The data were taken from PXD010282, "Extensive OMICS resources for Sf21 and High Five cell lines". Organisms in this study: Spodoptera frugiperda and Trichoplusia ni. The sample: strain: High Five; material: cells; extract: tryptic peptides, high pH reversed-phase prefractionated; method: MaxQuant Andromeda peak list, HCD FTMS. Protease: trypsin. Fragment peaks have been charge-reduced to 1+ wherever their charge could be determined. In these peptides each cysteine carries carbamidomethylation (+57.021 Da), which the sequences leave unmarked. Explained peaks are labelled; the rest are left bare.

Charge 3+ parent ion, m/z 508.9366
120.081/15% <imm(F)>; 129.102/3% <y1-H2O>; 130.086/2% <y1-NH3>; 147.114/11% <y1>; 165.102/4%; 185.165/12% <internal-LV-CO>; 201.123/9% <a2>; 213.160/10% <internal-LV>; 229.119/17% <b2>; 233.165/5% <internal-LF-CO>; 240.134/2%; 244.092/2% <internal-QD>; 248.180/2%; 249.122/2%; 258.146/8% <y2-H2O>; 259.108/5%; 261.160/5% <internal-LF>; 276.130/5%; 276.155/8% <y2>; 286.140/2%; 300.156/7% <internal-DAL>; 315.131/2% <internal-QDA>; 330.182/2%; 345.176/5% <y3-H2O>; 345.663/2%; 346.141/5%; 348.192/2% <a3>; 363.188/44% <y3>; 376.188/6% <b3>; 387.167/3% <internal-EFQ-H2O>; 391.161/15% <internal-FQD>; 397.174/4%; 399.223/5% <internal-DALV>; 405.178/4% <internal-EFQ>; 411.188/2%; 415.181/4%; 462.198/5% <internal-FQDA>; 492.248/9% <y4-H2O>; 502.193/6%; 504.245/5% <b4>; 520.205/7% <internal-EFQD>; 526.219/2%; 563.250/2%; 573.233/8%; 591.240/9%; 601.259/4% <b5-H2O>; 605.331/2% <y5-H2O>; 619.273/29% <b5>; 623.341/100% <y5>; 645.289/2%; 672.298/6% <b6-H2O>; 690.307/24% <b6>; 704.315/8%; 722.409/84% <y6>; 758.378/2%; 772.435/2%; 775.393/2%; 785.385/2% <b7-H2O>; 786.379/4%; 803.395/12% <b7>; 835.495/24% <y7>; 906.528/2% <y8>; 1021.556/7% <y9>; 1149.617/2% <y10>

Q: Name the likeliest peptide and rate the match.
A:
* VEFQDALVLFSEK (confident, 99%)

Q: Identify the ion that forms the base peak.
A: The signal at m/z 623.341 corresponds to y5, namely the last 5 residues (LFSEK), charge 1+.

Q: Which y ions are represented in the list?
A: y1, y2, y3, y5, y6, y7, y8, y9 and y10.

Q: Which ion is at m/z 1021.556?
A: m/z 1021.556 is labelled y9, which refers to the last 9 residues (DALVLFSEK), charge 1+.

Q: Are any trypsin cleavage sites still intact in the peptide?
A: Missed sites: 0.